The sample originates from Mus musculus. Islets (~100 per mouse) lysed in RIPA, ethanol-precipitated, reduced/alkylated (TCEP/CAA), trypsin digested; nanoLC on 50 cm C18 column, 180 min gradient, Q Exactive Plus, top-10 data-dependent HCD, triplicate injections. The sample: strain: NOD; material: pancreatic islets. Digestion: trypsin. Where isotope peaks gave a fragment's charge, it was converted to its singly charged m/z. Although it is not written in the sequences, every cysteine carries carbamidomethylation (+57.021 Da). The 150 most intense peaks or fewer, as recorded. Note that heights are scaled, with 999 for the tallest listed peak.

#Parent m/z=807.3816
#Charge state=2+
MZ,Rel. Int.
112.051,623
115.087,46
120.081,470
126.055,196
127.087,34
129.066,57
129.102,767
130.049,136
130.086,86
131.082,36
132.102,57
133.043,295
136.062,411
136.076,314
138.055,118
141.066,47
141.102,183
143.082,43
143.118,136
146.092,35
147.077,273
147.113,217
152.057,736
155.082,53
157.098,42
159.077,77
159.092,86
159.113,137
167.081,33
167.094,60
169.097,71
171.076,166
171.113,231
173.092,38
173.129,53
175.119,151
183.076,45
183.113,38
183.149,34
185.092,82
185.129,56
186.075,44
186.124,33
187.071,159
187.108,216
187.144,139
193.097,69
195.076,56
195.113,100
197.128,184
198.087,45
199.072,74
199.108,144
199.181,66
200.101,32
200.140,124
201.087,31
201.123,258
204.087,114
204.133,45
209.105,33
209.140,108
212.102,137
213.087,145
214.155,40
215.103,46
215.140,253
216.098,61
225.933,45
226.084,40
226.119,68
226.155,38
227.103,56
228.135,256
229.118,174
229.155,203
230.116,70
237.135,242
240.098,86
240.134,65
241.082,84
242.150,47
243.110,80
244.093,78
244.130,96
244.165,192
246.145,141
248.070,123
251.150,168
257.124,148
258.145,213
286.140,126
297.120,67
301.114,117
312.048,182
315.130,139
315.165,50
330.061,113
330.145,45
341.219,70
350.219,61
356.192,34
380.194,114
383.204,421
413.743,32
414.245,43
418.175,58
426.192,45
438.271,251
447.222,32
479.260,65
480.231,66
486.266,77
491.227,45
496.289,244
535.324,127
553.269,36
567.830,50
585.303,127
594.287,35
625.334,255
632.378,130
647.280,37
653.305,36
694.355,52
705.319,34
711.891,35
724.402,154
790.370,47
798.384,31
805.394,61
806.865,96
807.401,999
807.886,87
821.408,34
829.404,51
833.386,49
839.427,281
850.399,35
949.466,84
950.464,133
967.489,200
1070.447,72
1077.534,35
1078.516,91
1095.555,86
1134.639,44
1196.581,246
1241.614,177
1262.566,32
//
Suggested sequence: IGSCTQQDVELHVQ
Certainty: firm, 99%
Next best: none
Monoisotopic mass: 1612.7515 Da
Precursor mass error: -1.8 ppm
Explained intensity: 24%
Bond coverage: 12 of 13
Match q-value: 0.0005
Taxon: Mus musculus
Neutral mass: 1612.749 Da
Peptide ends: one end was not made by the enzyme
Annotated peaks: 383.20 (y3), 133.04 (immonium C(cam)), 839.43 (y7), 147.08 (y1), 228.14 (y2-H2O), 625.33 (y5), 1196.58 (y10), 496.29 (y4), 171.11 (b2), 258.15 (b3), 967.49 (y8), 229.12 (y2-NH3), 724.40 (y6), 246.15 (y2), 143.12 (a2), 130.05 (y1-NH3), 950.46 (y8-NH3), 380.19 (internal ELH), 1078.52 (y9-NH3), 1095.56 (y9), 949.47 (y8-H2O), 479.26 (y4-NH3), 240.13 (b3-H2O), 350.22 (internal LHV), 418.18 (b4), 129.07 (y1-H2O), 647.28 (b6), 1077.53 (y9-H2O), 821.41 (y7-H2O), 798.38 (p-H2O 2+)